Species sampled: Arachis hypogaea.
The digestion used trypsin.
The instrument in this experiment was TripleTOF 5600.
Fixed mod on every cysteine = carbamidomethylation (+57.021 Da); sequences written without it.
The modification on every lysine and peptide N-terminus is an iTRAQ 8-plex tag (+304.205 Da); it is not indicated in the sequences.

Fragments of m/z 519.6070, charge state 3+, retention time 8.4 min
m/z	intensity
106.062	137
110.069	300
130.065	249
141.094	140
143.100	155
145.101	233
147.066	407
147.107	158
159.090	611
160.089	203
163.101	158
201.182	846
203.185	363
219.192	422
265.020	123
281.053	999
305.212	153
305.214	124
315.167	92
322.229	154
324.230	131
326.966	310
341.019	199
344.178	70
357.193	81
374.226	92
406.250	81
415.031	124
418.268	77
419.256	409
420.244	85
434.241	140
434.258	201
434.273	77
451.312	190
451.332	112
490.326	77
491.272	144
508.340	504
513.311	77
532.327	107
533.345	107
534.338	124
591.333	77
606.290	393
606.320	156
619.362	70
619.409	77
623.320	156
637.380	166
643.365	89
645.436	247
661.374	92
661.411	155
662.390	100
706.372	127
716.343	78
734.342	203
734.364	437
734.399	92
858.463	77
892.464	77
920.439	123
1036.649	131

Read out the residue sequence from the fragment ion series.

Charge 3+ and m/z 519.6070 put the neutral mass of the precursor at 1555.799 Da.

Stepping through the y ions from the C-terminus, beginning from water plus a proton (19.018):
y1 451.312: +432.294 = K(+304.21)
y2 508.340: +57.028 = G
y3 637.380: +129.040 = E
The gap from the last y ion to the whole peptide (MH+) is 919.43, which corresponds to an unresolved gap

b fragments, read from the N-terminus, starting with one proton (1.007):
b1 434.258: +433.251 = E with the terminal +304.21
b2 491.272: +57.014 = G
b4 734.364: +243.092 = perhaps D + Q, or E + N, or G + W (order unknown)
b5 920.439: +186.075 = W
Remaining mass between the last b ion and MH+ - H2O: 618.36 = an unresolved gap

These steps get as far as EG<gap 243.092>WEGK, leaving the gaps open.

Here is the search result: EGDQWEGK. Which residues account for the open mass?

- DQ: calculated 243.086, observed 243.092
Whole peptide: calculated 1555.809 Da, measured 1555.799.

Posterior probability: 99%
Fragment annotation: W immonium 159.09; cleaved tag 305.21; b1 434.26; y1 451.31; y2-H2O 490.33; b2 491.27; y2 508.34; y3-H2O 619.36; y3 637.38; b4-H2O 716.34; b4 734.36; b5 920.44